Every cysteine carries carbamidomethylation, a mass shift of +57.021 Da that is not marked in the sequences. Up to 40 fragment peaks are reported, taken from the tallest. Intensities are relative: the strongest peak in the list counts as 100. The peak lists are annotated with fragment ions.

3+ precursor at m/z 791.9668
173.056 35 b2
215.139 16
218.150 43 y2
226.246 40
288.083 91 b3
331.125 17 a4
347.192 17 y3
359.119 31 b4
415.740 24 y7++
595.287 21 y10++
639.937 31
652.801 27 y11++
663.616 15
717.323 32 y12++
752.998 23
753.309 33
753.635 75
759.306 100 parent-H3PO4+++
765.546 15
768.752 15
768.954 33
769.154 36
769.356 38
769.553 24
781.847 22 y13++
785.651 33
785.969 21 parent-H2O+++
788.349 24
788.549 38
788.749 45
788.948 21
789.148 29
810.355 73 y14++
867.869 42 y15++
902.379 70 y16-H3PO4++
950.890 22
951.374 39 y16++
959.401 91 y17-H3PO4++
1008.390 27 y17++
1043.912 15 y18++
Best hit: GDDANS[Phospho]DGEEDEDDLRVDEAK
P(correct): 0.99
Modifications: phosphorylation on S6; Chemical formula: C88H137N26O49P; Precursor error: +0.9 ppm; Backbone bonds with an ion: 13 of 20; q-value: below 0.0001; Neutral mass: 2372.879 Da

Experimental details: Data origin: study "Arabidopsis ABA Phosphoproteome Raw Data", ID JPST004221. Sample species: Arabidopsis thaliana. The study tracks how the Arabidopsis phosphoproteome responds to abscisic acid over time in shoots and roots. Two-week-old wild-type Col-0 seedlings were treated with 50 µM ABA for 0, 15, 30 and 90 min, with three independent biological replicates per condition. Experimental condition: strain: Col-0; genotype: wild type; material: root; treatment: abscisic acid (ABA); dose: 50 µM; time: 0 min; extract: phosphopeptide enrichment (HAMMOC). The digesting enzyme was trypsin. Spectra from Q Exactive, fragmentation method HCD.